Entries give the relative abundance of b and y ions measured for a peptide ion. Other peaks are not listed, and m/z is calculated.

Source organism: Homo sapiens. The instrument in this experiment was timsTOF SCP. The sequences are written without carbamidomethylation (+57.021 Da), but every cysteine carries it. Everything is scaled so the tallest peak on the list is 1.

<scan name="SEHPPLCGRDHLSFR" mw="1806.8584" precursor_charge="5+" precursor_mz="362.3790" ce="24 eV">
<mz_array>409.219 522.303 574.275 630.817 659.362 679.343 700.330 774.389</mz_array>
<intensity_array>0.96 0.59 0.71 0.60 1.00 0.64 0.38 0.85</intensity_array>
<ann>"y3" "y4" "y9^2" "y10^2" "y5" "y11^2" "b12^2" "y6"</ann>
</scan>

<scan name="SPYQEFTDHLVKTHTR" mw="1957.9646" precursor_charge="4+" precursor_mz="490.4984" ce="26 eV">
<mz_array>276.167 321.688 348.155 371.222 413.226 427.764 476.214 496.293 514.273 553.807 604.331 605.257 642.368 677.865 741.437 742.386 806.416 853.373 854.521 991.580</mz_array>
<intensity_array>0.47 0.44 0.46 1.00 0.36 0.36 0.40 0.59 0.56 0.76 0.51 0.30 0.83 0.79 0.56 0.16 0.47 0.15 0.34 0.07</intensity_array>
<ann>"y2" "y5^2" "b3" "y6^2" "y3" "y7^2" "b4" "y8^2" "y4" "y9^2" "y10^2" "b5" "y5" "y11^2" "y6" "y12^2" "y13^2" "b7" "y7" "y8"</ann>
</scan>

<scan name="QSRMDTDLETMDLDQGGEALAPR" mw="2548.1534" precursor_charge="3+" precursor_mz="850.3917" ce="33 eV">
<mz_array>272.172 343.209 372.199 417.674 449.741 456.293 474.216 503.239 507.254 527.330 538.737 563.796 589.261 618.266 621.310 654.782 656.373 686.830 712.295 713.394 719.314 737.354 768.837 770.416 801.875 826.351 834.341 890.380 898.474 918.891 947.401 947.425 1011.923 1013.501 1047.441 1076.468 1103.983 1126.585 1139.502 1167.539 1177.515 1241.612</mz_array>
<intensity_array>0.56 0.96 0.15 0.25 0.31 0.55 0.24 0.03 0.29 0.49 0.50 0.03 1.00 0.21 0.18 0.27 0.19 0.12 0.45 0.50 0.11 0.24 0.40 0.45 0.36 0.44 0.35 0.43 0.15 0.28 0.06 0.29 0.19 0.38 0.22 0.22 0.07 0.19 0.15 0.25 0.12 0.14</intensity_array>
<ann>"y2" "y3" "b3" "b7^2" "y9^2" "y4" "b8^2" "b4" "y10^2" "y5" "b9^2" "y11^2" "b10^2" "b5" "y12^2" "b11^2" "y6" "y13^2" "b12^2" "y7" "b6" "y14^2" "b13^2" "y8" "y15^2" "b14^2" "b7" "b15^2" "y9" "b16^2" "b17^2" "b8" "b18^2" "y10" "b19^2" "b9" "b20^2" "y11" "b21^2" "y21^2" "b10" "y12"</ann>
</scan>

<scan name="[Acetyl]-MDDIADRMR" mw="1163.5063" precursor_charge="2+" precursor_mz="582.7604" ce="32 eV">
<mz_array>289.085 306.159 404.112 462.261 517.196 577.287 588.233 648.325 990.402 991.463</mz_array>
<intensity_array>0.56 0.10 0.52 0.50 1.00 0.48 0.28 0.57 0.50 0.22</intensity_array>
<ann>"b2" "y2" "b3" "y3" "b4" "y4" "b5" "y5" "b8" "y8"</ann>
</scan>

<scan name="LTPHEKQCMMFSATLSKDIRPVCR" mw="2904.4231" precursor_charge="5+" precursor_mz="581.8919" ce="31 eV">
<mz_array>335.150 400.732 434.218 458.245 522.293 531.271 563.263 565.809 578.293 622.351 672.874 687.372 708.393 751.909 800.456 825.443 890.964</mz_array>
<intensity_array>0.33 1.00 0.27 0.20 0.12 0.04 0.39 0.23 0.40 0.23 0.17 0.09 0.20 0.36 0.19 0.29 0.14</intensity_array>
<ann>"y2" "y6^2" "y3" "y7^2" "y8^2" "y4" "b9^2" "y9^2" "b5" "y10^2" "y11^2" "y5" "y12^2" "y13^2" "y6" "y14^2" "y15^2"</ann>
</scan>

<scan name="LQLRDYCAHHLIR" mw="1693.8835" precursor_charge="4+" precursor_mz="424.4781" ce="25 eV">
<mz_array>288.203 401.287 538.346 592.785 626.362 675.405 746.442</mz_array>
<intensity_array>0.42 0.60 1.00 0.56 0.27 0.23 0.27</intensity_array>
<ann>"y2" "y3" "y4" "y9^2" "b5" "y5" "y6"</ann>
</scan>

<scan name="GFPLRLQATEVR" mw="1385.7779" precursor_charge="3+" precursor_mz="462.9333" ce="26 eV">
<mz_array>274.187 403.230 486.783 504.278 543.325 575.315 591.851 703.373 812.478 816.457</mz_array>
<intensity_array>1.00 0.37 0.62 0.23 0.89 0.26 0.75 0.51 0.36 0.35</intensity_array>
<ann>"y2" "y3" "y8^2" "y4" "y9^2" "y5" "y10^2" "y6" "b7" "y7"</ann>
</scan>